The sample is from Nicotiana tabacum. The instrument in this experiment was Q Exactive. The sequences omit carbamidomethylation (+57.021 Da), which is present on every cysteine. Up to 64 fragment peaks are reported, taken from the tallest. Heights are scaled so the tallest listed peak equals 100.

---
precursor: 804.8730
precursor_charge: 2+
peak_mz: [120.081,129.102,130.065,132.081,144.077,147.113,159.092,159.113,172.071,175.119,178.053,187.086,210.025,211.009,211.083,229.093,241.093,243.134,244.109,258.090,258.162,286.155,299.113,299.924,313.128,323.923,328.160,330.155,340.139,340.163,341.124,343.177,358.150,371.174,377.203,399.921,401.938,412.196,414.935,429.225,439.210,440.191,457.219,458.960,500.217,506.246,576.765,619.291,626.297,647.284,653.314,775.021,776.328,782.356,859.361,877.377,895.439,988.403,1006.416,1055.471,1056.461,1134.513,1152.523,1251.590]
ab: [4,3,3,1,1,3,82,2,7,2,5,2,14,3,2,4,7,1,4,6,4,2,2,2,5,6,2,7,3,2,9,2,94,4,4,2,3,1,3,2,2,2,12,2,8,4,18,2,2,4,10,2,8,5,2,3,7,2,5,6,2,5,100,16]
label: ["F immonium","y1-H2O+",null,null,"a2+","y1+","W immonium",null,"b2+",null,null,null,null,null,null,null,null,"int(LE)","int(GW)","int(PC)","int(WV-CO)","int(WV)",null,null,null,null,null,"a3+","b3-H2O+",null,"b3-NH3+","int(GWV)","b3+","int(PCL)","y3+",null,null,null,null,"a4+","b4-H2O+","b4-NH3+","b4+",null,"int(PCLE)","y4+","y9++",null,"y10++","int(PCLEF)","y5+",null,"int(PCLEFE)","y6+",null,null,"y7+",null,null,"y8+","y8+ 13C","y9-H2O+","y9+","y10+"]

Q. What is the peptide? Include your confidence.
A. NGWVPCLEFETEK
Assignment confidence: firm, 99%

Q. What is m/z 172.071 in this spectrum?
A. For m/z 172.071, the assignment is b2+: the first 2 residues (NG), charge 1+.

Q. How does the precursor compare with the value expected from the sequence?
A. The calculated m/z is 804.8718, so the error is +1.5 ppm.

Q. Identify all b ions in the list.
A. b2, b3 and b4.

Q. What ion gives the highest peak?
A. Assignment for m/z 1152.523: y9+, i.e. the last 9 residues (PCLEFETEK), charge 1+.